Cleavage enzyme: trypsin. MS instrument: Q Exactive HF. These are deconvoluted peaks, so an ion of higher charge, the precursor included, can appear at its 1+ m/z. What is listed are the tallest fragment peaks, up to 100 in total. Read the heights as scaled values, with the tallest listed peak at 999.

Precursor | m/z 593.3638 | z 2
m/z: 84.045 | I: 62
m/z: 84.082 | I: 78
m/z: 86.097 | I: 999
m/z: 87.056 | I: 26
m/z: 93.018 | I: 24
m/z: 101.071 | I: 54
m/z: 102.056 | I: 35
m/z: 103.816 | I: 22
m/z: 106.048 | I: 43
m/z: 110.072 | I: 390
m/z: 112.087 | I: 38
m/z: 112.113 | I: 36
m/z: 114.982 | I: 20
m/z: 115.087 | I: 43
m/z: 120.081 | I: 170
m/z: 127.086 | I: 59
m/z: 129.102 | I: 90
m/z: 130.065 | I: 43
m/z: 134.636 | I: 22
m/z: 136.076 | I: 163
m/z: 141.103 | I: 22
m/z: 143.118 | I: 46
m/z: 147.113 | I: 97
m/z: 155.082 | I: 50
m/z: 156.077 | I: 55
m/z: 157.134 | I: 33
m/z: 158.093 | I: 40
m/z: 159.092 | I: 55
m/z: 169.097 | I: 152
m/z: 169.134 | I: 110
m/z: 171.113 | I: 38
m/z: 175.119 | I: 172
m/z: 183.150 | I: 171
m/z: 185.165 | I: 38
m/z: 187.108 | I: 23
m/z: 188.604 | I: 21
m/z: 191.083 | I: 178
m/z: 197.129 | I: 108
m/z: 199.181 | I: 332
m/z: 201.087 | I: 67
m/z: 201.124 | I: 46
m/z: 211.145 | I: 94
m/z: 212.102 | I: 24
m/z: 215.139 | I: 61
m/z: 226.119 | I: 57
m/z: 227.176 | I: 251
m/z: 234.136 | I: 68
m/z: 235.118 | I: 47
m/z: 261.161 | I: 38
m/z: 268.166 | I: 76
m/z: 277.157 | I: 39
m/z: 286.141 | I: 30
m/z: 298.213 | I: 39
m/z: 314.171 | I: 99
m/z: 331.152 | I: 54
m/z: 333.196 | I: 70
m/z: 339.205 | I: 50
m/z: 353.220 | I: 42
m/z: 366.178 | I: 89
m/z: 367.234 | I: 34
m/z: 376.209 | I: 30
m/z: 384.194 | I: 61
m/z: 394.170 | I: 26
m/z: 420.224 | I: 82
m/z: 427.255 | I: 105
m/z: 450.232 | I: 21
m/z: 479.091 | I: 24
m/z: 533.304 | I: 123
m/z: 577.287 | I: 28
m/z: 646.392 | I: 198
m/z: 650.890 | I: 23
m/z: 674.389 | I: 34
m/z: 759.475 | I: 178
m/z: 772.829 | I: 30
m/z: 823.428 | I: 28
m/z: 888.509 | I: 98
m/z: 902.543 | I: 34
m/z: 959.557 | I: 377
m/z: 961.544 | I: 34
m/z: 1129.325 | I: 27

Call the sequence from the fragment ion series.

Since the precursor at m/z 593.3638 has charge 2+, its neutral mass is 1184.713 Da.

y series, C-terminal end first, starting from the mass of water plus a proton (19.018):
y1 175.119: +156.101 = R
y? 420.224: +245.105 = a stretch of undetermined residues
y? 533.304: +113.080 = L/I
y? 646.392: +113.088 = L/I
y? 759.475: +113.083 = L/I
y? 888.509: +129.034 = E
y? 959.557: +71.048 = A
Between the last y ion and the whole peptide (MH+): 226.16 = perhaps L/I + L/I

Take a proton (1.007) as the start and read the b series from the N-terminus:
b2 227.176: +226.169 = perhaps L/I + L/I
b3 298.213: +71.037 = A
b4 427.255: +129.042 = E

So far the sequence reads <gap 226.169>AELLL<gap 245.105>R, with masses in place of the unread parts. Each L may be isoleucine.

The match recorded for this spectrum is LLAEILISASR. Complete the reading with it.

226.169 Da is LL, whose residues add up to 226.168.
245.105 Da is SAS, whose residues add up to 245.101.
The whole peptide comes to 1184.713 Da, against 1184.713 measured.

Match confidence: high, 99%
Ion assignments: y1 (175.12); y4 (420.22); y5 (533.30); y6 (646.39); y7 (759.48); y8 (888.51); y9 (959.56); b2 (227.18); b3 (298.21); b4 (427.26); y1-NH3 (158.09); a2 (199.18); internal AE (201.09); internal IS (201.12); internal LAE (314.17); E-H2O immonium (84.05); L/I immonium (86.10); E immonium (102.06); R-NH3 immonium (112.09)